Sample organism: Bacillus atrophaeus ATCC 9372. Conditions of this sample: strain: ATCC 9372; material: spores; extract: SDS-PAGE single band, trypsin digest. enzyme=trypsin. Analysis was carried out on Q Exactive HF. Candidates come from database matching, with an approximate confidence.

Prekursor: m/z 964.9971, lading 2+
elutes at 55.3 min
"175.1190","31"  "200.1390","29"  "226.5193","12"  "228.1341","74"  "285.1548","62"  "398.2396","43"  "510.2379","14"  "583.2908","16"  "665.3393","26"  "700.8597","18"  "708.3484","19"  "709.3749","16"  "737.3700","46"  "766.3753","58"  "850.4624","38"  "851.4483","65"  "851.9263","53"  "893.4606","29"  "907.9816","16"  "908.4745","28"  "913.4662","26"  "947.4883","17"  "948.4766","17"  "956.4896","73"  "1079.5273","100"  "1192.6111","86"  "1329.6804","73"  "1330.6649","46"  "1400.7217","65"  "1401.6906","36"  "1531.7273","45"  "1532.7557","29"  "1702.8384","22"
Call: NIGIMAHIDAGKTTTTER (99%)
PTMs: none
Formula: C80H137N25O28S
Calculated mass: 1927.9786 Da
Mass error: +0.6 ppm
Share of listed intensity explained: 80%
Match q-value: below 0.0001
Species: Bacillus atrophaeus
Observed mass: 1927.980 Da
Ion assignments: 175.1190 y1, 708.3484 y6, 893.4606 y8, 1079.5273 y10, 1192.6111 y11, 1329.6804 y12, 665.3393 y12++, 1400.7217 y13, 700.8597 y13++, 1531.7273 y14, 766.3753 y14++, 851.4483 y16++, 907.9816 y17++, 228.1341 b2, 285.1548 b3, 398.2396 b4, 737.3700 b7, 850.4624 b8, 583.2908 b6-NH3, 947.4883 b9-H2O, 948.4766 b9-NH3, 200.1390 a2, 709.3749 a7, 956.4896 precursor-NH3++